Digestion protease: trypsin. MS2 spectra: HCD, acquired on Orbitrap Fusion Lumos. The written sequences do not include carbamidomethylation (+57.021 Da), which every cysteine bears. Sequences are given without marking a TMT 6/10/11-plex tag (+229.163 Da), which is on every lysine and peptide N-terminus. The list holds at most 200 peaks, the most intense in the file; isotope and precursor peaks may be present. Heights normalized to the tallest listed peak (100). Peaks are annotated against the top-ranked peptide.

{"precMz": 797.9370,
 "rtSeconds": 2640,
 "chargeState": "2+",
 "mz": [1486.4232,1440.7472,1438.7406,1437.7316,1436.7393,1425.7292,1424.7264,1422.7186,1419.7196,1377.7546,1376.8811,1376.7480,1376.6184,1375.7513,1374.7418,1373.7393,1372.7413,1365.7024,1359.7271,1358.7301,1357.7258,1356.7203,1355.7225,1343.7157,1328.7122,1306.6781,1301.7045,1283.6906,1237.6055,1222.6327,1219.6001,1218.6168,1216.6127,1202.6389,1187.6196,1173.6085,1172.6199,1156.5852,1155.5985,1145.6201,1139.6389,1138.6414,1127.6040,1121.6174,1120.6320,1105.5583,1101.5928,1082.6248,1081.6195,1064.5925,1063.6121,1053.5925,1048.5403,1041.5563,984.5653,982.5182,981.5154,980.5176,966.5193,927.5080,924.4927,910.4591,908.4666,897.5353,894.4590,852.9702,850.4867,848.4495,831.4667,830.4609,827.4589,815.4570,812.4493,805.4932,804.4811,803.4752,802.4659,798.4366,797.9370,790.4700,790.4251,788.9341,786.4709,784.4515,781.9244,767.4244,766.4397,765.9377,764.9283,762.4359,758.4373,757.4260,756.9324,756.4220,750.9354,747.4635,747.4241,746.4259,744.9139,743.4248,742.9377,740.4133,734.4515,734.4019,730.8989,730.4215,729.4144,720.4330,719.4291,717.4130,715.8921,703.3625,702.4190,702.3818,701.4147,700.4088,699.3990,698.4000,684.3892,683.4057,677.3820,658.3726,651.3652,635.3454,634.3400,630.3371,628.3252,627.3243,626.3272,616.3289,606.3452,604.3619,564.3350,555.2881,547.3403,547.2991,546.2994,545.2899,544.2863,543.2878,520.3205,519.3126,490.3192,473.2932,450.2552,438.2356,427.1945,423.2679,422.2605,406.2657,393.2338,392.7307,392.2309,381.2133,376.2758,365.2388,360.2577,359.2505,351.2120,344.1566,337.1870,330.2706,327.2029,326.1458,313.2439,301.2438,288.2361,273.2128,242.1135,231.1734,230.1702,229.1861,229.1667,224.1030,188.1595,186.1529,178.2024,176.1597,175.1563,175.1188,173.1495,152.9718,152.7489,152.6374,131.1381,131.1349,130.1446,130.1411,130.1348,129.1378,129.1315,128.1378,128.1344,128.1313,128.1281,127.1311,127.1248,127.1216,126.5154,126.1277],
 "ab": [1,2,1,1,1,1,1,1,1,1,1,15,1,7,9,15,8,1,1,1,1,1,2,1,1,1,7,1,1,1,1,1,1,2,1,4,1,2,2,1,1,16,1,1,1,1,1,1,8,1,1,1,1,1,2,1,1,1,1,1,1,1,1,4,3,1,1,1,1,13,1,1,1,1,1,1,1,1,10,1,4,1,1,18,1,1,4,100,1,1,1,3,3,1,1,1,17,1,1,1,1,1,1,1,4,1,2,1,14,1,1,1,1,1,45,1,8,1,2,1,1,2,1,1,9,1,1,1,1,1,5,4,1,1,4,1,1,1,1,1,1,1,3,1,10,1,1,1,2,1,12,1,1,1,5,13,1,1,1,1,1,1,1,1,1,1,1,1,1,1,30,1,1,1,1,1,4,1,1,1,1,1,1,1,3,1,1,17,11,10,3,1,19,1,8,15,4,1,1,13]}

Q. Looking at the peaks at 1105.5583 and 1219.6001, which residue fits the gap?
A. The gap amounts to 114.0418; the matching residue is asparagine (N) at residue mass 114.0429.

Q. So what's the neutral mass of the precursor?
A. 1593.859 Da, the result of (m/z minus 1.00728) times 2.

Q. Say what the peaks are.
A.
y1+ +K 376.2758
y2+ +N 490.3192
y3+ +G 547.3403
y4+ +G 604.3619
y5+ +P 701.4147
y5++ 351.2120
y6+ +M[Oxidation] 848.4495
y9+ +PSL 1145.6201
y10+ +G 1202.6389
b1+ +Y 393.2338
b2+ +G 450.2552
b4+ +PS 634.3400
b5+ +L 747.4241
b6+ +M[Oxidation] 894.4590
b8+ +PG 1048.5403
b9+ +G 1105.5583
b10+ +N 1219.6001
y1-NH3+ 359.2505
y2-NH3+ 473.2932
y5-NH3+ 684.3892
y6-CH4SO+ 784.4515
y7-CH4SO+ 897.5353
y8-CH4SO+ 984.5653
y9-CH4SO+ 1081.6195
y9-H2O+ 1127.6040
y10-CH4SO+ 1138.6414
b4-H2O+ 616.3289
b5-H2O+ 729.4144
b6-CH4SO+ 830.4609
b7-CH4SO+ 927.5080
b9-CH4SO+ 1041.5563
b10-CH4SO+ 1155.5985
a1+ 365.2388
a2+ 422.2605
a3+ 519.3126
a4+ 606.3452
a5+ 719.4291
precursor-CH4SO++ 765.9377
precursor-H2O++ 788.9341
precursor++ 797.9370
internal GPS-H2O 224.1030
internal GPS 242.1135
internal PGGN 326.1458
intact tag 230.1702
reporter 126.1277
reporter 127.1216
reporter 127.1248
reporter 127.1311
reporter 128.1281
reporter 128.1313
reporter 128.1344
reporter 128.1378
reporter 129.1315
reporter 129.1378
reporter 130.1348
reporter 130.1411
reporter 130.1446
reporter 131.1349
reporter 131.1381
intact tag isotope 231.1734
a2+ isotope 423.2679
b4+ isotope 635.3454
y5+ isotope 702.4190
a5+ isotope 720.4330
b5-H2O+ isotope 730.4215
precursor-CH4SO++ isotope 766.4397
precursor++ isotope 798.4366
b6-CH4SO+ isotope 831.4667
y9-CH4SO+ isotope 1082.6248
y10-CH4SO+ isotope 1139.6389

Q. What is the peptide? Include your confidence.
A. YGPSLM[Oxidation]PGGNK, 0.99

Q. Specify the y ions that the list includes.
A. y1, y2, y3, y4, y5, y6, y9 and y10.

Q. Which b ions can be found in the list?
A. b1, b2, b4, b5, b6, b8, b9 and b10.